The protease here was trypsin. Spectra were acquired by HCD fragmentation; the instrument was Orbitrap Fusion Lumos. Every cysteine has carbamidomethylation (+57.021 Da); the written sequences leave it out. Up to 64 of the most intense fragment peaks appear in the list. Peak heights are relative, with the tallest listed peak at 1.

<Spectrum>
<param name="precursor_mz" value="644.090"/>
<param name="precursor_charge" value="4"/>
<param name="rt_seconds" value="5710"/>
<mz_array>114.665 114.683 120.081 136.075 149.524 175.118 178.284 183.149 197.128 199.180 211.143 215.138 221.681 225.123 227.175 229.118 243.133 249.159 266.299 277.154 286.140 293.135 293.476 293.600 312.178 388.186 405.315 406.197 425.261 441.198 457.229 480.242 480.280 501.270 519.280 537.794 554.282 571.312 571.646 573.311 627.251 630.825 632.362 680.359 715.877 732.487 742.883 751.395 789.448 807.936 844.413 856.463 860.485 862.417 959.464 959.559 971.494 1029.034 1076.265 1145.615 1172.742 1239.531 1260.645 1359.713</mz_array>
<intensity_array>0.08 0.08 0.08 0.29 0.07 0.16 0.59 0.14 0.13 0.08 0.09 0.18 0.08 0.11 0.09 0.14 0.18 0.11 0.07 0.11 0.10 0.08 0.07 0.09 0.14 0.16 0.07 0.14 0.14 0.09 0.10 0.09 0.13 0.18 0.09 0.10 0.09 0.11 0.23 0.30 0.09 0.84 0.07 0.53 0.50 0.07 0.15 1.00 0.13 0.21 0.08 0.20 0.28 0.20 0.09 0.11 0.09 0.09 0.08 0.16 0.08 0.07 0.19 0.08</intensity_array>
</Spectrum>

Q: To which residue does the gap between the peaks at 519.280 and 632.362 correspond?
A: That is a gap of 113.082, so it matches leucine or isoleucine (L/I) (residue mass 113.084).

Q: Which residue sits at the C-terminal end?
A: R, arginine.

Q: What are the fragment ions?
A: 175.118 is y1 +R, 312.178 is y2 +H, 425.261 is y3 +L, 789.448 is y6 +NHL, 860.485 is y7 +A, 959.559 is y8 +V, 480.280 is y8++, 537.794 is y9++ +D, 1145.615 is y10 +A, 573.311 is y10++, 1260.645 is y11 +D, 630.825 is y11++, 1359.713 is y12 +V, 680.359 is y12++, 715.877 is y13++ +A, 751.395 is y14++ +A, 501.270 is y14+++, 807.936 is y15++ +L, 856.463 is y16++ +P, 571.312 is y16+++, 971.494 is y18++ +DD, 243.133 is b2 +EL, 406.197 is b3 +Y, 519.280 is b4 +L, 632.362 is b5 +L, 862.417 is b7 +DD, 959.464 is b8 +P, 742.883 is y14-NH3++, 225.123 is b2-H2O, 388.186 is b3-H2O, 844.413 is b7-H2O, 215.138 is a2, 183.149 is int(PL-CO), 199.180 is int(LL-CO), 211.143 is int(PL), 227.175 is int(LL), 229.118 is int(LD), 249.159 is int(LY-CO), 277.154 is int(LY), 286.140 is int(AVD), 441.198 is int(LDDP), 457.229 is int(LLDD), 136.075 is imm. Y

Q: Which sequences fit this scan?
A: ELYLLDDPLAAVDADVANHLLHR, probability 99%